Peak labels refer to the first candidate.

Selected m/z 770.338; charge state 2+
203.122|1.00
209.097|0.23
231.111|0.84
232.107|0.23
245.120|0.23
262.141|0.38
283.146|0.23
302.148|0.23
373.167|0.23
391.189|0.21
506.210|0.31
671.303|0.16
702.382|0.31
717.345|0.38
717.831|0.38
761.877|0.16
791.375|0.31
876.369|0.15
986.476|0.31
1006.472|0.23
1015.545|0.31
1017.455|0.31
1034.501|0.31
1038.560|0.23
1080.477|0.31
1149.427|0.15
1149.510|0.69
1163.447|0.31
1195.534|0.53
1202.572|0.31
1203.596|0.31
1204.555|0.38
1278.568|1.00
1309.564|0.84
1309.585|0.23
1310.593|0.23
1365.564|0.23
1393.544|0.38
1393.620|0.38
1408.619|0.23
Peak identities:
203.122,a(2)
1309.564,y(11)
1149.510,b(10)
1195.534,y(10)
262.141,y(2)
1393.544,b(12)
1080.477,y(9)
506.210,y(4)
1017.455,b(9)-17
373.167,y(3)-18
1408.619,y(12)
391.189,y(3)
Proposed peptides:
- MVNDAERFADEDK, 99%
Share of listed intensity explained: 38% | Precursor neutral mass: 1538.661 Da | Residues the ladder does not order: A5-A9

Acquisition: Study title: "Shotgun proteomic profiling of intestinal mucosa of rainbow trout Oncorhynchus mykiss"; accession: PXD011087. Sample from Oncorhynchus mykiss. Experimental condition: material: posterior intestinal mucosa; treatment: Yersinia ruckeri biotype 1 (CSF007-82) bath exposure; time: 3 days post exposure; extract: FASP tryptic digest. enzyme=trypsin. The peptides were measured on TripleTOF 5600.